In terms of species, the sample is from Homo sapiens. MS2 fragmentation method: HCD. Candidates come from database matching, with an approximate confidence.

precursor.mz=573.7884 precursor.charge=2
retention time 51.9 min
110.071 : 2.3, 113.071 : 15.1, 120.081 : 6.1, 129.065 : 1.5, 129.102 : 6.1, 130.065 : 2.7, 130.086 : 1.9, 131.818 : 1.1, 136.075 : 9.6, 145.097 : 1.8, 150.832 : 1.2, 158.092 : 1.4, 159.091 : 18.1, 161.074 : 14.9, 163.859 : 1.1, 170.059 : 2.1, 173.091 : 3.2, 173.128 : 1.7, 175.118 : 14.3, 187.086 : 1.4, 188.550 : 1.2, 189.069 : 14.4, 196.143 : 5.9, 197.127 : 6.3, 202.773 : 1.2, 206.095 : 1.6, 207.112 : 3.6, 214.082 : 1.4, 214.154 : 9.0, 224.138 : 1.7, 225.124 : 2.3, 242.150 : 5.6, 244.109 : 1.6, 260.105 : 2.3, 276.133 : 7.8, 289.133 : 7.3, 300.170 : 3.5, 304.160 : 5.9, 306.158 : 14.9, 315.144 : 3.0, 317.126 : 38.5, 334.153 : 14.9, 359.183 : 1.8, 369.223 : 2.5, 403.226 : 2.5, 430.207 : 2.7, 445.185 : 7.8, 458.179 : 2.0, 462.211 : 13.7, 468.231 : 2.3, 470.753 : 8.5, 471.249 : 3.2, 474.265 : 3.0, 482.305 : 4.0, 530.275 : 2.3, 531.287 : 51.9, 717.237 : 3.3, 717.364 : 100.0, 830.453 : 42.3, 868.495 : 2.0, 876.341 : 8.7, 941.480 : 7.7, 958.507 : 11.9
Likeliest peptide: GMQIWGAVER (0.99)
Chemical formula: C50H79N15O14S
Share of listed intensity explained: 69%
From protein: Polyunsaturated fatty acid lipoxygenase ALOX15B (ALOX15B, O15296)
Residues: 477-486
Organism: Homo sapiens
Order taken from the database: G1-M2
Assignments: 129.065 (internal GA); 158.092 (y1-NH3); 159.091 (imm(W)); 161.074 (a2); 175.118 (y1); 189.069 (b2); 214.154 (internal QI-CO); 242.150 (internal QI); 244.109 (internal WG); 260.105 (internal MQ); 289.133 (a3); 300.170 (internal IW); 304.160 (y2); 315.144 (internal WGA); 317.126 (b3); 359.183 (y6^2); 403.226 (y3); 430.207 (b4); 470.753 (y8-H2O^2); 471.249 (y8-NH3^2); 474.265 (y4); 531.287 (y5); 717.364 (y6); 830.453 (y7); 941.480 (y8-NH3); 958.507 (y8)